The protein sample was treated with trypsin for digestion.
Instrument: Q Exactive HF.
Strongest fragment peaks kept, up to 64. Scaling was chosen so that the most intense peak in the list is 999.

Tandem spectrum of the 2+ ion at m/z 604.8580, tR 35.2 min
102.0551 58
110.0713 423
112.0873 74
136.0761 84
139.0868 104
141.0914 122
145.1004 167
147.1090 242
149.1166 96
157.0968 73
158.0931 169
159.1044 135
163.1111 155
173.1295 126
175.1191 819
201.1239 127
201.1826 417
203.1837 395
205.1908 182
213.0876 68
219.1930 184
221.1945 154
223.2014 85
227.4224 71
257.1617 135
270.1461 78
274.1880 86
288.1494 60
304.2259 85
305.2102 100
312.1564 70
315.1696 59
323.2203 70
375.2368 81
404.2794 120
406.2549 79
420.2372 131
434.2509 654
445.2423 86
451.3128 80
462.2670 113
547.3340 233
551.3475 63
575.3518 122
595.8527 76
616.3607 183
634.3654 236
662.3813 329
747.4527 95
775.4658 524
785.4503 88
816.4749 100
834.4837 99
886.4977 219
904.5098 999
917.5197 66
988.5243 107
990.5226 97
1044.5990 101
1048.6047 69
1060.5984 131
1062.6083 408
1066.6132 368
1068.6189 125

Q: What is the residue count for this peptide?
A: A total of 8 residues.

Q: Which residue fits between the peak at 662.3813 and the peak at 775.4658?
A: It works out to 113.0845, which fits leucine or isoleucine (L/I) (residue mass 113.0841).

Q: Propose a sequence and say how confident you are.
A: [+304.2054]-EISLSTVR (confidence 0.99)

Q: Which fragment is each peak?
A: 102.0551 = immonium E, 112.0873 = immonium R-NH3, 158.0931 = y(1)-NH3, 175.1191 = y(1), 257.1617 = y(2)-NH3, 274.1880 = y(2), 305.2102 = cleaved tag, 375.2368 = y(3), 406.2549 = a(1), 434.2509 = b(1), 445.2423 = y(4)-NH3, 462.2670 = y(4), 547.3340 = b(2), 575.3518 = y(5), 595.8527 = precursor-H2O²⁺, 616.3607 = b(3)-H2O, 634.3654 = b(3), 662.3813 = y(6), 747.4527 = b(4), 775.4658 = y(7), 816.4749 = b(5)-H2O, 834.4837 = b(5), 917.5197 = b(6)-H2O